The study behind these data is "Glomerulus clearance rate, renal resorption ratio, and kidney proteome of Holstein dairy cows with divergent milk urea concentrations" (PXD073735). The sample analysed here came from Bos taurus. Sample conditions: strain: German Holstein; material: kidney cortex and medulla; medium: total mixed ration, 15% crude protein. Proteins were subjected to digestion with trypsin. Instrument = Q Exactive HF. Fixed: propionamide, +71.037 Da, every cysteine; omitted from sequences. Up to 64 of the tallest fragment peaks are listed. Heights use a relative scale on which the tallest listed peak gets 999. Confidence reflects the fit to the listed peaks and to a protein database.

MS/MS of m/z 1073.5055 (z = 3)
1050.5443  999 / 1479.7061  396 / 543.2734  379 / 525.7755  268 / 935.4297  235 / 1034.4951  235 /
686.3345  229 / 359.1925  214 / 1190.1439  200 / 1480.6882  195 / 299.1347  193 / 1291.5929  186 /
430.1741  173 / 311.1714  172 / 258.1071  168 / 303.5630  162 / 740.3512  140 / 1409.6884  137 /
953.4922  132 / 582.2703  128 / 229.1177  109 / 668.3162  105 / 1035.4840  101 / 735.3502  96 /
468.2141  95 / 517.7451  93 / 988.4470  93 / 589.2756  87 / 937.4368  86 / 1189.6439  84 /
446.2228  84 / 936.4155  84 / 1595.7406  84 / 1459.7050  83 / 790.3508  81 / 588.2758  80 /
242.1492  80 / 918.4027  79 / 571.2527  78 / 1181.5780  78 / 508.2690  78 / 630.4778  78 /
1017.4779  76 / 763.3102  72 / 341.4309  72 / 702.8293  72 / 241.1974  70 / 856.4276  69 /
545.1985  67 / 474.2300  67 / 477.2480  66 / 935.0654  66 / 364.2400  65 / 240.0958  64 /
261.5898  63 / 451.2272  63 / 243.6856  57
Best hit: NPVNYFAEVEQLAFDPSNM(+15.99)PPGIEPSPDK [0.90]
Modified residues: oxidation on M19
Chemical formula: C144H212N34O48S
Monoisotopic mass: 3217.4914 Da
Precursor mass error: +1.0 ppm
Source protein: Catalase (CAT, P00432)
Taxon: Bos taurus
Fragment annotation:
* 299.1347 = internal-PSN
* 311.1714 = b3
* 359.1925 = y3
* 446.2228 = y4
* 543.2734 = y5
* 571.2527 = b5-NH3
* 588.2758 = b5
* 735.3502 = b6
* 790.3508 = y15-NH3(2+)
* 918.4027 = b8-NH3
* 935.4297 = b8
* 1017.4779 = b9-NH3
* 1034.4951 = b9
* 1035.4840 = y28(3+)
* 1291.5929 = b11